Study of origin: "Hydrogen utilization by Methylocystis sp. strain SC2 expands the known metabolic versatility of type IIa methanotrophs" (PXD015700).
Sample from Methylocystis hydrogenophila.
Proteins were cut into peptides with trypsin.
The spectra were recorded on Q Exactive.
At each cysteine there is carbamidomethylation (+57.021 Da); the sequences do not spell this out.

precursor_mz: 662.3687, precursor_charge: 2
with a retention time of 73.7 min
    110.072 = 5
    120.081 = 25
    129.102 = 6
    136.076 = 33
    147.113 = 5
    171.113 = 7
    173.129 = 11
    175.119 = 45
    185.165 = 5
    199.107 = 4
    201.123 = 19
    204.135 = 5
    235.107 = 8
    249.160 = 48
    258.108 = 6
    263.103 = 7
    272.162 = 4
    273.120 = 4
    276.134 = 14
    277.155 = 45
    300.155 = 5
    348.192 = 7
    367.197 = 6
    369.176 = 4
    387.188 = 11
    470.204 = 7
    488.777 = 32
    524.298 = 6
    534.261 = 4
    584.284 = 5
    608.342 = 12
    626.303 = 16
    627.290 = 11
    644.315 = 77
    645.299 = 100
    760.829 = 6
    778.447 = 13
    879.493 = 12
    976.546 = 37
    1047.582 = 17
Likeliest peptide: LYAPTGIGALYGK [99%]
Molecular formula: C63H98N14O17; Calculated monoisotopic mass: 1322.7234 Da; Protein match: Cysteine desulfurase (EHO51_06795, A0A3G8M3C7); Stretches of unproven order: L1-Y2, G6-I7, G8-L10
Annotation:
    110.072 = 5 n/a
    120.081 = 25 n/a
    129.102 = 6 y(1)-H2O
    136.076 = 33 imm. Y
    147.113 = 5 y(1)
    171.113 = 7 internal-GI
    173.129 = 11 n/a
    175.119 = 45 n/a
    185.165 = 5 n/a
    199.107 = 4 internal-PT
    201.123 = 19 n/a
    204.135 = 5 y(2)
    235.107 = 8 internal-YA
    249.160 = 48 a(2)
    258.108 = 6 n/a
    263.103 = 7 n/a
    272.162 = 4 internal-TGI
    273.120 = 4 n/a
    276.134 = 14 n/a
    277.155 = 45 b(2)
    300.155 = 5 n/a
    348.192 = 7 b(3)
    367.197 = 6 y(3)
    369.176 = 4 n/a
    387.188 = 11 n/a
    470.204 = 7 n/a
    488.777 = 32 y(10) 2+
    524.298 = 6 y(11) 2+
    534.261 = 4 n/a
    584.284 = 5 n/a
    608.342 = 12 y(6)
    626.303 = 16 n/a
    627.290 = 11 n/a
    644.315 = 77 n/a
    645.299 = 100 n/a
    760.829 = 6 n/a
    778.447 = 13 y(8)
    879.493 = 12 y(9)
    976.546 = 37 y(10)
    1047.582 = 17 y(11)